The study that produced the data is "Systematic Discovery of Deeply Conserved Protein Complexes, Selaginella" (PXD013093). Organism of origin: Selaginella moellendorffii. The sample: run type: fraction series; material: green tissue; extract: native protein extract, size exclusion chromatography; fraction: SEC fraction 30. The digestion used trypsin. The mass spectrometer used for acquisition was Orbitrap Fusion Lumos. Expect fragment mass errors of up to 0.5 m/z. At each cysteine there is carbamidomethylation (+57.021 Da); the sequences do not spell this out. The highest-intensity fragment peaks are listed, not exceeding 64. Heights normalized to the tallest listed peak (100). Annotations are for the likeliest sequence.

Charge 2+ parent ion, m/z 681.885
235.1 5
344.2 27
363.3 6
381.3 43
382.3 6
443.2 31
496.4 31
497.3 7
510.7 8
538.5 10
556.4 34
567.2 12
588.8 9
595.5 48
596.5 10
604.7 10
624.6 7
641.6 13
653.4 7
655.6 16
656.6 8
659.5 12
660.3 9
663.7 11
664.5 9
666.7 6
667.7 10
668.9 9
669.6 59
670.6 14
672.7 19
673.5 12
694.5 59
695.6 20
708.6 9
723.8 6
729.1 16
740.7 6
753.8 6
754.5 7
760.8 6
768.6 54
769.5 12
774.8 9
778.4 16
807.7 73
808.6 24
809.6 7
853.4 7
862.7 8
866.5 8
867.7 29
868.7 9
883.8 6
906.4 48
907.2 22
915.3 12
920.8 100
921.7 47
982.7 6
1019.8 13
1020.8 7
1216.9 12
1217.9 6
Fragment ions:
381.3,y3+ +PHK
496.4,y4+ +D
595.5,y5+ +V
694.5,y6+ +V
807.7,y7+ +L
920.8,y8+ +L
1019.8,y9+ +V
510.7,y9++
567.2,y10++ +L
624.6,y11++ +D
344.2,b3+ +DDL
443.2,b4+ +V
556.4,b5+ +L
669.6,b6+ +L
768.6,b7+ +V
867.7,b8+ +V
982.7,b9+ +D
1216.9,b11+ +PH
363.3,y3-H2O+
538.5,b5-H2O+
382.3,y3+ M+1
497.3,y4+ M+1
596.5,y5+ M+1
670.6,b6+ M+1
695.6,y6+ M+1
769.5,b7+ M+1
808.6,y7+ M+1
868.7,b8+ M+1
921.7,y8+ M+1
1020.8,y9+ M+1
1217.9,b11+ M+1
Leading candidate: DDLVLLVVDPHK
ID confidence: 99%
PTMs: none
Elemental formula: C62H103N15O19
Calculated monoisotopic mass: 1361.7555 Da
Intensity explained: 69%
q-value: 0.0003
Protein match: DUF952 domain-containing protein (SELMODRAFT_38720, D8SCL0)
Residues: 54-65
Protein's organism: Selaginella moellendorffii